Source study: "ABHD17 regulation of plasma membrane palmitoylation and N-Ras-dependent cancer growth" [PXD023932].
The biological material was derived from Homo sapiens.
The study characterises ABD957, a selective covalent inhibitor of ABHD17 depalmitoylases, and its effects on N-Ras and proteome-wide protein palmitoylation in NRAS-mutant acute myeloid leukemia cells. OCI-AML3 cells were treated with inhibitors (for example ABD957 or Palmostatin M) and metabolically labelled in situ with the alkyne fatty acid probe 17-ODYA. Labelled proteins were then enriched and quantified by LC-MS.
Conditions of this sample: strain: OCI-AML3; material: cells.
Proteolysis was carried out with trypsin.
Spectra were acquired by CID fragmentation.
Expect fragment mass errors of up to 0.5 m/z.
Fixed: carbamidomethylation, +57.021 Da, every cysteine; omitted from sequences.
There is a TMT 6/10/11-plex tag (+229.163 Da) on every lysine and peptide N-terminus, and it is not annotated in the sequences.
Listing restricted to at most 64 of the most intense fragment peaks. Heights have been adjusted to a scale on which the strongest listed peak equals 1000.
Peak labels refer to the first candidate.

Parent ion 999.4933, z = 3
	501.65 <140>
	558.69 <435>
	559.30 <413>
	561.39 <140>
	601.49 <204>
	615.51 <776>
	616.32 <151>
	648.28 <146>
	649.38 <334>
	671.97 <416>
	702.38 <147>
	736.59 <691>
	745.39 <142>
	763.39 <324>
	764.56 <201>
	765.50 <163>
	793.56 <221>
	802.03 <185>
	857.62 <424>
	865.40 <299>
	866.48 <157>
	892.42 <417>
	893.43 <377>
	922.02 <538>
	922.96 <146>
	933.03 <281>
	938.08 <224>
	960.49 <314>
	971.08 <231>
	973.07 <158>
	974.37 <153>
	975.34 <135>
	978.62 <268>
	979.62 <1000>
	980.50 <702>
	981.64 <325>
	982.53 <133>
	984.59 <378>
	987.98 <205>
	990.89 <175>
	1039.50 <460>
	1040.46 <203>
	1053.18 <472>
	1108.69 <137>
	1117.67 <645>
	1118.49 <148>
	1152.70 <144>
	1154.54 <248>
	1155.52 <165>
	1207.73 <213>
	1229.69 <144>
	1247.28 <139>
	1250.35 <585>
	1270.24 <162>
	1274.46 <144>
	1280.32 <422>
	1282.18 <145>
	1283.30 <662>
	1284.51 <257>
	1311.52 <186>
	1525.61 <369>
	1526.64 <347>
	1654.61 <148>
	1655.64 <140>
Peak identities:
ion	m/z
y4	561.39
y5	648.28
y6	763.39
y7	892.42
y8	1039.50
y9	1154.54
y13	1525.61
y14	1654.61
b4	702.38
b5	865.40
b6²⁺	501.65
b7²⁺	558.69
b8	1229.69
b8²⁺	615.51
b9²⁺	671.97
b10²⁺	736.59
b12²⁺	793.56
b13²⁺	857.62
b14²⁺	922.02
b15²⁺	979.62
b16²⁺	1053.18
b17²⁺	1117.67
b20²⁺	1247.28
b22²⁺	1311.52
y6-H2O	745.39
b17-H2O²⁺	1108.69
y6 iso1	764.56
b5 iso1	866.48
y8 iso1	1040.46
y9 iso1	1155.52
y13 iso1	1526.64
y14 iso1	1655.64
Top hit: EIETYHNLLEGGQEDFES[+27.9949]SGAGK
Probability: 80%
Lower-ranked matches: EIETYHNLLEGGQEDFESS[+27.9949]GAGK (10%)
Taxon: Homo sapiens